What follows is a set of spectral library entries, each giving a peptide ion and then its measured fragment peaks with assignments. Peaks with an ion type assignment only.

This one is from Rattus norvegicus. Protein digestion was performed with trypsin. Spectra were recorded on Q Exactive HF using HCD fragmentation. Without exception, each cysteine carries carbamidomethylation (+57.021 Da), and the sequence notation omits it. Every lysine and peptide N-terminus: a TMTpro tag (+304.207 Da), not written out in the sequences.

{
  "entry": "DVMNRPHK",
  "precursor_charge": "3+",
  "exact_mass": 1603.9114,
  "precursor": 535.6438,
  "ions": [[305.214,704,"intact tag"],[420.241,641,"b1"],[451.319,999,"y1"],[519.309,353,"b2"],[588.377,259,"y2"],[593.345,239,"y7²⁺"],[650.350,184,"b3"],[685.431,429,"y3"]]
}
Certainty: almost certain

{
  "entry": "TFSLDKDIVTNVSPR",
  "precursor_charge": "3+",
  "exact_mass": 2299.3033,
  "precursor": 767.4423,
  "ions": [[120.081,307,"Imm-F"],[158.093,159,"y1-NH3"],[175.119,432,"y1"],[255.145,505,"y2-NH3"],[272.172,342,"y2"],[305.215,652,"intact tag"],[342.177,169,"y3-NH3"],[359.204,236,"y3"],[406.262,445,"b1"],[434.258,151,"y8-H2O²⁺"],[572.316,192,"y5"],[640.363,217,"b3"],[673.363,287,"y6"],[708.406,491,"b7²⁺"],[716.927,201,"y10²⁺"],[764.948,147,"b8²⁺"],[772.432,278,"y7"],[868.474,264,"b5"],[885.508,999,"y8"]]
}
Certainty: almost certain